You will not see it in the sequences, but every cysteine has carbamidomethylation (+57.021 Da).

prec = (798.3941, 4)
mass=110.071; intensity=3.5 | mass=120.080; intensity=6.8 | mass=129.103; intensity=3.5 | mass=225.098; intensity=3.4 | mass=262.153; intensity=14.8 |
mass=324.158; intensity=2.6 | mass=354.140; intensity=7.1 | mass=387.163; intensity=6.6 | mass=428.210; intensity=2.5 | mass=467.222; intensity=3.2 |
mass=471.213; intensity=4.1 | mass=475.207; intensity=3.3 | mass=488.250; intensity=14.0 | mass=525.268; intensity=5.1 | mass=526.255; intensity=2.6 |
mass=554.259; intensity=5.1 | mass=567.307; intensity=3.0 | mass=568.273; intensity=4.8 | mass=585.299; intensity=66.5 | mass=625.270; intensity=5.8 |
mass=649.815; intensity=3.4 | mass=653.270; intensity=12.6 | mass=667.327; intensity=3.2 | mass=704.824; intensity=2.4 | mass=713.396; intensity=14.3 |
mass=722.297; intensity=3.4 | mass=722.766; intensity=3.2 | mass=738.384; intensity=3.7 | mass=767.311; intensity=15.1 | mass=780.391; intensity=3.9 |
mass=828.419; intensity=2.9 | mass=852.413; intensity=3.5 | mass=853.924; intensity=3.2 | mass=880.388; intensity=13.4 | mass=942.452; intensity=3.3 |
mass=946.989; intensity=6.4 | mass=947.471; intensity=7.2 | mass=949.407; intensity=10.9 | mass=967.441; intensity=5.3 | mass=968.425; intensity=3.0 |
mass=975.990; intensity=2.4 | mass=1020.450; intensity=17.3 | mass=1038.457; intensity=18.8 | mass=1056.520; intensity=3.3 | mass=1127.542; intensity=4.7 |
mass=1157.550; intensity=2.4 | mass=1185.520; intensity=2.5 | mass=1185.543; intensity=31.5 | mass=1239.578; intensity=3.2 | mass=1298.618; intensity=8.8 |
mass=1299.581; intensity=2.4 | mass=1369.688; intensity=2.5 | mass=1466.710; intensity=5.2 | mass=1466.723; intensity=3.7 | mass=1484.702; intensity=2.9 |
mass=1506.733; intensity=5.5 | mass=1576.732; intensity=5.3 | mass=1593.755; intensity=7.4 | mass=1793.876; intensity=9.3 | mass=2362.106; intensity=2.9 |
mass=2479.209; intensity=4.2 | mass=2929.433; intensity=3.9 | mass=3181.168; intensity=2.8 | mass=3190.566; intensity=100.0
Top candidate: (-17.03)-QFQEHNLSAFLVSLSHELANNDKPPESR
How sure: high
Modifications: cyclisation to pyroglutamate on the N-terminus
Theoretical neutral mass: 3189.5479 Da
Precursor error: -0.2 ppm
Matched intensity: 87%
Backbone bonds with an ion: 23 of 27
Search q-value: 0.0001
Stretches of unproven order: Q1-F2, E4-H5, P25-E26, S27-R28
Fragment annotation: 110.07 [Imm-H]; 120.08 [Imm-F]; 225.10 [SH internal]; 262.15 [y2]; 324.16 [PPE internal]; 354.14 [SHE internal]; 387.16 [b3]; 467.22 [LSHE internal]; 471.21 [y4-17]; 475.21 [b8-18(2+)]; 488.25 [y4]; 568.27 [y5-17]; 585.30 [y5]; 625.27 [a5]; 649.82 [b11(2+)]; 653.27 [b5]; 713.40 [y6]; 767.31 [b6]; 828.42 [y7]; 853.92 [y15(2+)]; 880.39 [b7]; 942.45 [y8]; 946.99 [y17(2+)]; 949.41 [b8-18]; 967.44 [b8]; 975.99 [b17(2+)]; 1020.45 [b9-18]; 1038.46 [b9]; 1056.52 [y9]; 1127.54 [y10]; 1185.54 [b10]; 1239.58 [b22(2+)]; 1298.62 [b11]; 1369.69 [y12]; 1466.71 [b13-18]; 1466.72 [y26(2+)]; 1484.70 [b13]; 1506.73 [y13]; 1576.73 [y14-17]; 1593.76 [y14]; 1793.88 [y16]; 2929.43 [b26]; 3190.57 [precursor]

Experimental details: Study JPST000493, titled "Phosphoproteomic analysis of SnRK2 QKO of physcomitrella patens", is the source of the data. Conditions of this sample: organism: Physcomitrella patens. The protein sample was treated with trypsin for digestion. The measurements were made on TripleTOF 5600.